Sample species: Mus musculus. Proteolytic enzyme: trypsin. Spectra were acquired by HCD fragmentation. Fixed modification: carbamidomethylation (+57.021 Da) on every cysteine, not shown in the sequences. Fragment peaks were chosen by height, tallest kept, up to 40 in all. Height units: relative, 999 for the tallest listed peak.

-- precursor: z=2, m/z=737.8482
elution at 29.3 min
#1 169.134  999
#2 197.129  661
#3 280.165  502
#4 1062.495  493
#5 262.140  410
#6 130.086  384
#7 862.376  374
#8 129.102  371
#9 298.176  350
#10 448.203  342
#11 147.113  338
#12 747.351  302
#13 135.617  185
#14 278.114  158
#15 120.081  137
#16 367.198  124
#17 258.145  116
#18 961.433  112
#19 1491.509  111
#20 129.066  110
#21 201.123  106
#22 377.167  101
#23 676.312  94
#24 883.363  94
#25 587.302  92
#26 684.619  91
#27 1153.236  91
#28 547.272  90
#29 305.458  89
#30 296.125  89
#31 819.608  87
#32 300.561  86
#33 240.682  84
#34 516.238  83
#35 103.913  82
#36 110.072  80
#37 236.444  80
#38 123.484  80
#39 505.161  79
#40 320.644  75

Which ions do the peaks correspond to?
147.11: y_1, 262.14: y_2, 377.17: y_3, 448.20: y_4, 547.27: y_5, 676.31: y_6, 747.35: y_7, 862.38: y_8, 1062.50: y_10, 129.10: y_1-H2O, 130.09: y_1-NH3, 296.13: b_3-H2O, 280.17: int. PVT-H2O, 298.18: int. PVT

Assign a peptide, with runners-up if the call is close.
ESPVTVDAEVADDK
Match confidence: 99%

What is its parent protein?
TP53-binding protein 1 (Tp53bp1, P70399), residues 850 to 863 (not unique: other genes encoding it, 1).